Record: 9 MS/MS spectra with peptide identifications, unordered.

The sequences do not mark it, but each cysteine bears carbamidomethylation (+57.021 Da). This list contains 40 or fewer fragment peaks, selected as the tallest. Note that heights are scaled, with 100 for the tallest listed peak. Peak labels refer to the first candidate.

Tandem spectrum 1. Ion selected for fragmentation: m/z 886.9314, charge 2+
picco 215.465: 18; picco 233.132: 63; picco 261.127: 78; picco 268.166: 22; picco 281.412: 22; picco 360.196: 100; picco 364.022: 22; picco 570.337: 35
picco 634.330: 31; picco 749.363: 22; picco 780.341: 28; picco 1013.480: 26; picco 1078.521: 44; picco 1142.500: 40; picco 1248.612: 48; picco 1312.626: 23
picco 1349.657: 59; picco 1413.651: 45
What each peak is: 233.132 [a2]; 261.127 [b2]; 360.196 [b3]; 570.337 [y6-CH4SO]; 634.330 [y6]; 749.363 [y7]; 1013.480 [y9]; 1078.521 [y10-CH4SO]; 1142.500 [y10]; 1312.626 [y12]; 1413.651 [y13]
Peptide: M[Oxidation]LVTGIEYTDGAIAM[Oxidation]R, very likely
PTMs: oxidation on M1 and oxidation on M15
Calculated mass: 1771.8485 Da
Cleavages seen: 7 of 15
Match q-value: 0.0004
Protein match: 1-deoxy-D-xylulose-5-phosphate synthase (dxs, B1XKC5)
Residues: 460-475

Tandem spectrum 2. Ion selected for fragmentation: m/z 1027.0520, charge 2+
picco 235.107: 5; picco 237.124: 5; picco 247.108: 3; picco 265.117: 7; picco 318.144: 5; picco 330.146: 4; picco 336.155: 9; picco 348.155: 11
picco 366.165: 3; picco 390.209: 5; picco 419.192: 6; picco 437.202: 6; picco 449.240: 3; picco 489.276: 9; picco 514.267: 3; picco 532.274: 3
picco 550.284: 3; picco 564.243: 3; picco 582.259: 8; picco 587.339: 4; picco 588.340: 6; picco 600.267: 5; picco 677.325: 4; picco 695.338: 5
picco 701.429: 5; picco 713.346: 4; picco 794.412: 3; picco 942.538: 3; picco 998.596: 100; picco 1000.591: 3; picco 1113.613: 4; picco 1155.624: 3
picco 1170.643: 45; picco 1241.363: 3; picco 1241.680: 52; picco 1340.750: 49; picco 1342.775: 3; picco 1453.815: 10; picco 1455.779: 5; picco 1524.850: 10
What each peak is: 235.107 [int. YA]; 237.124 [a2]; 247.108 [b2-H2O]; 265.117 [b2]; 318.144 [int. TYA-H2O]; 336.155 [int. TYA]; 348.155 [b3-H2O]; 366.165 [b3]; 390.209 [y3]; 437.202 [int. TTYA]; 449.240 [int. TYAI]; 489.276 [y4]; 582.259 [b5-H2O]; 588.340 [y5]; 600.267 [b5]; 695.338 [b6-H2O]; 701.429 [y6]; 713.346 [b6]; 794.412 [b7-H2O]; 998.596 [y9]; 1113.613 [y10]; 1170.643 [y11]; 1241.680 [y12]; 1340.750 [y13]; 1453.815 [y14]; 1524.850 [y15]
Peptide: YTTYAIVAGDPSILVVNTR, near certain
PTMs: none
Calculated mass: 2052.0892 Da
Cleavages seen: 13 of 18
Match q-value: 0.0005
Protein match: Phycobiliprotein ApcE (apcE, O68973)
Residues: 158-176

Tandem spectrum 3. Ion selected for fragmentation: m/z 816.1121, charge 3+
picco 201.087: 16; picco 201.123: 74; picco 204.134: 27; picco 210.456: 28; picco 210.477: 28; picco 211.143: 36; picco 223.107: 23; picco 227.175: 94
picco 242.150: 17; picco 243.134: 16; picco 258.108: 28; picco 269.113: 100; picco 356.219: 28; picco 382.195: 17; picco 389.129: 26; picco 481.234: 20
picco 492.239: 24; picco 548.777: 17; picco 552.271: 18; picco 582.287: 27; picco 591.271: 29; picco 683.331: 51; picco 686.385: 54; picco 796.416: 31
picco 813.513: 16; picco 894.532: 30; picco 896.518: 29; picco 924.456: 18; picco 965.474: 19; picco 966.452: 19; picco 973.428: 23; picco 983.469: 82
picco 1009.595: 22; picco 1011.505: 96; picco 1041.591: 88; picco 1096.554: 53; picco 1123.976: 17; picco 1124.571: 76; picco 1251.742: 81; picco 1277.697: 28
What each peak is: 204.134 [y2]; 242.150 [b2]; 356.219 [int. EII]; 481.234 [y4]; 552.271 [b5-H2O]; 582.287 [y5]; 683.331 [y6]; 796.416 [y7]; 924.456 [y8]; 965.474 [b9-H2O]; 966.452 [b9-NH3]; 983.469 [b9]; 1011.505 [y9]; 1096.554 [b10]; 1124.571 [y10]
Peptide: QLAEQGVQEIILISQITTNYGK, very likely
PTMs: none
Calculated mass: 2445.3115 Da
Cleavages seen: 11 of 21
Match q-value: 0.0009
Protein match: Ribosomal protein uS12 methylthiotransferase RimO (rimO, B1XPZ7)
Residues: 184-205

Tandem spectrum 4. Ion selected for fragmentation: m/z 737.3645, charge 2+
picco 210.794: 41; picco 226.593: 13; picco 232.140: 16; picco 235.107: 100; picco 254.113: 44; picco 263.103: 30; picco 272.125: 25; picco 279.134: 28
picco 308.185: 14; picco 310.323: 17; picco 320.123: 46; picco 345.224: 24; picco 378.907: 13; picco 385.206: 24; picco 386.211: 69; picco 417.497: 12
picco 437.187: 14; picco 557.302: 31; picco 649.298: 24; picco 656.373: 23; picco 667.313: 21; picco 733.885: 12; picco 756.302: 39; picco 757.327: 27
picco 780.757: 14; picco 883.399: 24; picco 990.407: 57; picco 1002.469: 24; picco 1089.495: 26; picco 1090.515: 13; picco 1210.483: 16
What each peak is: 232.140 [y2]; 254.113 [b2-H2O]; 272.125 [b2]; 345.224 [y3]; 385.206 [b3]; 557.302 [y5]; 656.373 [y6]; 1002.469 [y10]
Peptide: [Acetyl]-TQLSGSSDVPDLGR, near certain
PTMs: acetylation on the N-terminus
Calculated mass: 1472.7107 Da
Cleavages seen: 7 of 13
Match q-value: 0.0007
Protein match: Cytochrome b6-f complex iron-sulfur subunit (petC, P26292)
Residues: 2-15

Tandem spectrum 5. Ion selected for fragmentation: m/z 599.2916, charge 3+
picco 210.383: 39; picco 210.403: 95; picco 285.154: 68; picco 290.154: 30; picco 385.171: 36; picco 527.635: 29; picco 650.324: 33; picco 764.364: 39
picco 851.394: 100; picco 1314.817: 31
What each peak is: 285.154 [b3]; 385.171 [int. PTGE]; 650.324 [y5]; 764.364 [y6]; 851.394 [y7]
Peptide: GQVYPTGELSNNNQFK, very likely
PTMs: none
Calculated mass: 1794.8537 Da
Cleavages seen: 4 of 15
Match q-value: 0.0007
Protein match: Cytochrome f (petA, P26293)
Residues: 198-213

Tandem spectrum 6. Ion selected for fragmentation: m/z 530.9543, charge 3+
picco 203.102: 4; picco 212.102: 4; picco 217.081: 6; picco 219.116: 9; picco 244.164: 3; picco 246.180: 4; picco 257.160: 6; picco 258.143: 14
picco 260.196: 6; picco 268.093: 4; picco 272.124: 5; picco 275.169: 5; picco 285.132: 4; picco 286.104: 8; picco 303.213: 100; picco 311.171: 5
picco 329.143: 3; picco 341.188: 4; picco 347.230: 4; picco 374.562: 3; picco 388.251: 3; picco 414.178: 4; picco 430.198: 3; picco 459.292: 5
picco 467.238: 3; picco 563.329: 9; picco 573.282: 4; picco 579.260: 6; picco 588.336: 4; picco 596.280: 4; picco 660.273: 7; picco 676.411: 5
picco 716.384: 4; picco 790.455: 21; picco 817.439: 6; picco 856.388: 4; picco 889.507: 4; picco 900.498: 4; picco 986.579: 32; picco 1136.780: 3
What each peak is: 203.102 [b2]; 244.164 [y2]; 311.171 [int. PVN]; 563.329 [y4]; 676.411 [y5]; 790.455 [y6]; 986.579 [y8]
Peptide: TTDTSVPVNIYRPK, very likely
PTMs: none
Calculated mass: 1589.8413 Da
Cleavages seen: 6 of 13
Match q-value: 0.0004
Protein match: Ferredoxin--NADP reductase (petH, P31973)
Residues: 107-120

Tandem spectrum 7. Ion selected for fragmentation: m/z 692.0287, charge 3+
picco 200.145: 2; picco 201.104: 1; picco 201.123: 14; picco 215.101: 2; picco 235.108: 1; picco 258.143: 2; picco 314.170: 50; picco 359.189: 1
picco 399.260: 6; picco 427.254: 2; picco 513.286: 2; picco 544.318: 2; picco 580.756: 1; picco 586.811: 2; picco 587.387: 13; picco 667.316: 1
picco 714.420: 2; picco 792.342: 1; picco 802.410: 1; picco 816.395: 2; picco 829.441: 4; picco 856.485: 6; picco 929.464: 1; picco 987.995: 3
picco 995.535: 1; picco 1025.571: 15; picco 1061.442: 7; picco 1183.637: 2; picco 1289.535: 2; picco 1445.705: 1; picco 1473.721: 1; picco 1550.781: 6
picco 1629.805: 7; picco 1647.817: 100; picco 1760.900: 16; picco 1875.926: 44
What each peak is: 201.123 [int. TV]; 215.101 [int. VD]; 314.170 [b3]; 399.260 [a4]; 427.254 [b4]; 586.811 [y10++]; 587.387 [y5]; 792.342 [int. PSYQCR]; 856.485 [y8]; 929.464 [y16-H2O++]; 987.995 [y17++]; 1550.781 [y13]; 1629.805 [y14-H2O]; 1647.817 [y14]; 1760.900 [y15]; 1875.926 [y16]
Peptide: VVDIPSYQCRPGDVITVR, very likely
PTMs: only the fixed ones
Calculated mass: 2073.0677 Da
Cleavages seen: 8 of 17
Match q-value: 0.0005
Protein match: Small ribosomal subunit protein uS4 (rpsD, B1XI84)
Residues: 123-140

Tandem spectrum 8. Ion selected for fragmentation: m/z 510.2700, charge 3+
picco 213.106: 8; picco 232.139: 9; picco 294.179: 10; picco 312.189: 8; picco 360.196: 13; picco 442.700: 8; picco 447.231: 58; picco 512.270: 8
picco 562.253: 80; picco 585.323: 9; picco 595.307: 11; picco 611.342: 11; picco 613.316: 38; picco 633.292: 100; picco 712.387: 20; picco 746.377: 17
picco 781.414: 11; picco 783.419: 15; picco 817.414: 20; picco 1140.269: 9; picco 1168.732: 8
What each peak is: 232.139 [y2]; 294.179 [b3-H2O]; 312.189 [b3]; 360.196 [y3]; 447.231 [y4]; 512.270 [int. PLTEA]; 562.253 [y5]; 585.323 [a6]; 595.307 [b6-H2O]; 613.316 [b6]; 633.292 [y6]; 712.387 [b7]; 746.377 [y7]; 783.419 [b8]; 817.414 [y8]
Peptide: TPLTEAVALADSQGR, near certain
PTMs: none
Calculated mass: 1527.7893 Da
Cleavages seen: 9 of 14
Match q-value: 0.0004
Protein match: C-phycocyanin subunit alpha (cpcA, P03943)
Residues: 3-17

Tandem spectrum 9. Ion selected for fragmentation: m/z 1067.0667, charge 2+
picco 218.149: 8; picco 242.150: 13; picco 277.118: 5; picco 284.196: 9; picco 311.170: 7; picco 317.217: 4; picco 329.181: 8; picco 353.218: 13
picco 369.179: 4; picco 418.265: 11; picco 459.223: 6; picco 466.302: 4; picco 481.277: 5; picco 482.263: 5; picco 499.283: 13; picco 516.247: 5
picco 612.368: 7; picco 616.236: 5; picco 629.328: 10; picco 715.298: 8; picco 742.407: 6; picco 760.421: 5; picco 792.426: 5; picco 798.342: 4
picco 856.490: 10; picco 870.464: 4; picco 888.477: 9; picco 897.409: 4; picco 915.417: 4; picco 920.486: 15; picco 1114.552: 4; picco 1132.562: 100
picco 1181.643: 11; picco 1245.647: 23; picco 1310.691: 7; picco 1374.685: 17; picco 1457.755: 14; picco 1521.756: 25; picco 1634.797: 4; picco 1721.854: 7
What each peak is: 218.149 [y2]; 242.150 [int. IQ]; 277.118 [int. FE]; 284.196 [b3]; 311.170 [int. IQS-H2O]; 317.217 [y3]; 329.181 [int. IQS]; 418.265 [y4]; 481.277 [b5-H2O]; 482.263 [b5-NH3]; 499.283 [b5]; 612.368 [b6]; 742.407 [b7-NH3]; 792.426 [y8]; 856.490 [y10-CH4SO]; 870.464 [b8-H2O]; 888.477 [b8]; 920.486 [y10]; 1114.552 [y12-H2O]; 1132.562 [y12]; 1181.643 [y13-CH4SO]; 1245.647 [y13]; 1310.691 [y14-CH4SO]; 1374.685 [y14]; 1457.755 [y15-CH4SO]; 1521.756 [y15]
Peptide: GLIQSLFELPDGAGM[Oxidation]AVTVAK, near certain
PTMs: oxidation on M15
Calculated mass: 2132.1187 Da
Cleavages seen: 11 of 20
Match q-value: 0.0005
Protein match: Carboxyl-terminal-processing protease (ctpA, P42784)
Residues: 336-356

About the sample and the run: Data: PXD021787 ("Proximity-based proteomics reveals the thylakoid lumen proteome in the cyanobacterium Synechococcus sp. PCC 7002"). Species listed for the study: Synechococcus sp. and Picosynechococcus sp. PCC 7002. APEX2 proximity labelling was used to map the thylakoid lumen proteome of the cyanobacterium Synechococcus sp. PCC 7002. Biotinylated proteins from cells expressing lumen-targeted PsbU-APEX2 were compared with those from cells expressing cytoplasmic GFP-APEX2 (two independent samples each) by label-free proteomics. Protein cleavage by trypsin. The experiment used Q Exactive HF-X as its mass spectrometer. Note that fragments of known charge are reported as if singly charged.